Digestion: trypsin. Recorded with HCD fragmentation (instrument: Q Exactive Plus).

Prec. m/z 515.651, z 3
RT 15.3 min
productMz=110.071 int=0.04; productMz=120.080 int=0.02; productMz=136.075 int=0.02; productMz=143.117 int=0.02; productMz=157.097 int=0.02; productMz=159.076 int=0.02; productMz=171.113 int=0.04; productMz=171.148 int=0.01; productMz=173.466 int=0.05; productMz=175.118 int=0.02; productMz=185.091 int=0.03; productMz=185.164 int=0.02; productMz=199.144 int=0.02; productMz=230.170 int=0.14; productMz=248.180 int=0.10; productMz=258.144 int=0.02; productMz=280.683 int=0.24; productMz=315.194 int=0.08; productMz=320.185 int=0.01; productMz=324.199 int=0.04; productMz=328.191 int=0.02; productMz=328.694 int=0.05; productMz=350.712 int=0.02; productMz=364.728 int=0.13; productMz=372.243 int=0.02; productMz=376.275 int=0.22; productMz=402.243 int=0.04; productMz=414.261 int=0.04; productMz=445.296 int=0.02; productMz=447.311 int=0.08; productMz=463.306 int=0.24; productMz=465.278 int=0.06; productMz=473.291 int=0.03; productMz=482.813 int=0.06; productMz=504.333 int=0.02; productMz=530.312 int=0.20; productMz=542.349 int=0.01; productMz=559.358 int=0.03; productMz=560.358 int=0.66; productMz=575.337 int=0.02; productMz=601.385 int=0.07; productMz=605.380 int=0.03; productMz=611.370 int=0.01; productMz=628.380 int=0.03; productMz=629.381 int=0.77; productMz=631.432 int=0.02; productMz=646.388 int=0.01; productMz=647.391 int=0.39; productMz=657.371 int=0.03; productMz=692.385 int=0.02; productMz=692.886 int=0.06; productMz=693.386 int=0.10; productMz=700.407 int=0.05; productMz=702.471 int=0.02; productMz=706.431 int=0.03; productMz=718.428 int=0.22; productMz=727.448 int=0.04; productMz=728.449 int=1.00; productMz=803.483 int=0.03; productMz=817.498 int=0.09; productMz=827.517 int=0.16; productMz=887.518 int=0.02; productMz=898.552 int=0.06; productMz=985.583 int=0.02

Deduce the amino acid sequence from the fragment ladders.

For the precursor at m/z 515.651 in charge state 3+, the neutral mass is 1543.931 Da.

y ladder as read from the C-terminus, with water plus a proton (19.018) as the base:
y1 376.275: +357.257 = K(+229.16)
y2 463.306: +87.031 = S
y3 560.358: +97.052 = P
y4 647.391: +87.033 = S
y5 718.428: +71.037 = A
y6 817.498: +99.070 = V
What is left from the last y ion to MH+: 727.44 = an open gap

b ions, from the N-terminus, starting at a proton (1.007):
b2 372.243: +371.236 = a mass that would fit A + A, after taking off the terminal +229.16
b3 473.291: +101.048 = T
b4 530.312: +57.021 = G
b5 629.381: +99.069 = V
b6 728.449: +99.068 = V
b7 827.517: +99.068 = V
b8 898.552: +71.035 = A
b9 985.583: +87.031 = S
From: last b ion; to: whole peptide (MH+ - H2O); difference: 541.34 = an open gap

What the steps support is [gap 371.236]TGVVVASPSK[+229.1629]; they leave the rest open.

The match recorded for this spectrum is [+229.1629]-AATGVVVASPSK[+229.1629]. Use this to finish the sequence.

371.236 = [+229.1629]-AA (calculated 371.237)
Whole peptide: calculated 1543.934 Da, measured 1543.931.

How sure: near certain
Matched peaks: 143.117 is int. VA-CO | 157.097 is int. GV | 159.076 is int. TG | 171.113 is int. VA | 171.148 is int. VV-CO | 185.091 is int. SP | 199.144 is int. VV | 230.170 is cleaved tag | 258.144 is int. TGV | 280.683 is y3++ | 315.194 is y4-H2O++ | 324.199 is y4++ | 350.712 is y5-H2O++ | 372.243 is b2 | 376.275 is y1 | 445.296 is a3 | 463.306 is y2 | 473.291 is b3 | 530.312 is b4 | 542.349 is y3-H2O | 560.358 is y3 | 601.385 is a5 | 611.370 is b5-H2O | 629.381 is b5 | 647.391 is y4 | 718.428 is y5 | 728.449 is b6 | 817.498 is y6 | 827.517 is b7 | 898.552 is b8 | 985.583 is b9